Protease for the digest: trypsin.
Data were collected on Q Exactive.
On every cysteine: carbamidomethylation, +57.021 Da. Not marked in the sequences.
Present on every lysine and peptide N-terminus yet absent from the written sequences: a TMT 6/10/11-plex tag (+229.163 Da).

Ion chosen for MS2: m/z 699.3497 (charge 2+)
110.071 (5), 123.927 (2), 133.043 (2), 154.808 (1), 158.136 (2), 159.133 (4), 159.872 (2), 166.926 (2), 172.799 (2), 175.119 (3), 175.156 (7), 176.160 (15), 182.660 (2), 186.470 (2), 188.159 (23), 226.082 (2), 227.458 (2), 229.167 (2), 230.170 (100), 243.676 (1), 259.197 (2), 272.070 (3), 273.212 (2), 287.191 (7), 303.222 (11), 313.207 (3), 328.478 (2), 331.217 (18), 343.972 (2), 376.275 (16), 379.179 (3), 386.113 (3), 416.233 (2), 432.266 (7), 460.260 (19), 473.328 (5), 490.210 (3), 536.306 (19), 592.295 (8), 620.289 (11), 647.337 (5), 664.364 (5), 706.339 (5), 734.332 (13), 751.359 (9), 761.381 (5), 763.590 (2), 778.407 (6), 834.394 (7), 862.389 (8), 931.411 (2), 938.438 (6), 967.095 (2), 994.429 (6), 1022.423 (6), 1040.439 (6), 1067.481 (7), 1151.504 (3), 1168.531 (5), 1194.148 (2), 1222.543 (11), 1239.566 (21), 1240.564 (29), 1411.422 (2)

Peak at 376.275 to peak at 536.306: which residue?
The gap amounts to 160.031; the matching residue is cysteine (C) with carbamidomethylation at residue mass 160.031.

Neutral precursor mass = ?
Using (m/z − 1.00728) × 2, the mass is 1396.685 Da.

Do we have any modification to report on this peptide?
No reportable modification.

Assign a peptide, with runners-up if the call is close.
  TECNQCK [almost certain]

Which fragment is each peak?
[(230.170, "whole tag"), (536.306, "y(2)"), (460.260, "b(2)"), (331.217, "b(1)"), (376.275, "y(1)"), (734.332, "b(4)"), (620.289, "b(3)"), (303.222, "a(1)"), (862.389, "b(5)"), (592.295, "a(3)"), (834.394, "a(5)"), (432.266, "a(2)"), (1067.481, "y(6)"), (938.438, "y(5)"), (994.429, "a(6)"), (778.407, "y(4)"), (1022.423, "b(6)"), (647.337, "y(3)-NH3"), (664.364, "y(3)"), (761.381, "y(4)-NH3"), (706.339, "a(4)"), (133.043, "imm(C(cam))")]